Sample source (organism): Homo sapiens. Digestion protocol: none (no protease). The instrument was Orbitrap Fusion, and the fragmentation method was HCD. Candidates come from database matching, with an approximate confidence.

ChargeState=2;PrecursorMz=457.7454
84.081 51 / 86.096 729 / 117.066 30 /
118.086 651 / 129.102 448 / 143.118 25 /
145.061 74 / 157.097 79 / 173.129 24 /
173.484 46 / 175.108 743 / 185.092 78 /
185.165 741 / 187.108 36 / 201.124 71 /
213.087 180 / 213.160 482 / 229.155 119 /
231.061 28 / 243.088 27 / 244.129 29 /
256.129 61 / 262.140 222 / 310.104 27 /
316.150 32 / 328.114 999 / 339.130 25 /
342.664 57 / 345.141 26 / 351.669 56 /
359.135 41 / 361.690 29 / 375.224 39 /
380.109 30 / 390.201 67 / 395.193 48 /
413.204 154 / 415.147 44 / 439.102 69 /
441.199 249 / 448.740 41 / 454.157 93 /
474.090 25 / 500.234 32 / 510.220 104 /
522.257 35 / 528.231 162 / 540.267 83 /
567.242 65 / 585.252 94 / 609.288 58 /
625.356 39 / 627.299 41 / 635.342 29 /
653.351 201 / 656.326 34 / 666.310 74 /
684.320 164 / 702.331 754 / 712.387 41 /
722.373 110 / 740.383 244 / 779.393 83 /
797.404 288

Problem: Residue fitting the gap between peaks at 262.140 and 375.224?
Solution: The interval measures 113.084 and matches leucine or isoleucine (L/I), residue mass 113.084.

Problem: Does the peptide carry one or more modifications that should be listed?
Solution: No modification to report.

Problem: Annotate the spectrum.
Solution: 328.11 is internal PDD; 702.33 is y7; 175.11 is y2; 185.17 is a2; 86.10 is L/I immonium; 118.09 is y1; 213.16 is b2; 797.40 is b8; 441.20 is internal LPDD; 740.38 is b7; 262.14 is y3; 653.35 is b6; 213.09 is internal PD; 684.32 is y7-H2O; 528.23 is internal PDDLS; 722.37 is b7-H2O; 585.25 is internal PDDLSG; 540.27 is b5; 779.39 is b8-H2O; 157.10 is y2-H2O; 185.09 is internal PD-CO; 145.06 is internal SG; 201.12 is internal LS; 448.74 is precursor-H2O++; 712.39 is a7; 625.36 is a6; 375.22 is y4; 522.26 is b5-H2O; 316.15 is internal DLS; 117.07 is internal SG-CO; 244.13 is y3-H2O; 635.34 is b6-H2O; 231.06 is internal DD; 173.13 is internal LS-CO

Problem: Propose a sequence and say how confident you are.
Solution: VLPDDLSGV
Confidence in the match: very high, 99%

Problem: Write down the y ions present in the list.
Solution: y1, y2, y3, y4 and y7.

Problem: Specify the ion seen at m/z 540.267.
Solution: Ion b5 is the peak at m/z 540.267: the first 5 residues (VLPDD), charge 1+.

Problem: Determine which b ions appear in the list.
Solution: b2, b5, b6, b7 and b8.

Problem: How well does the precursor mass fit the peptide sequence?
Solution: We calculate m/z 457.7451, so the error is +0.6 ppm.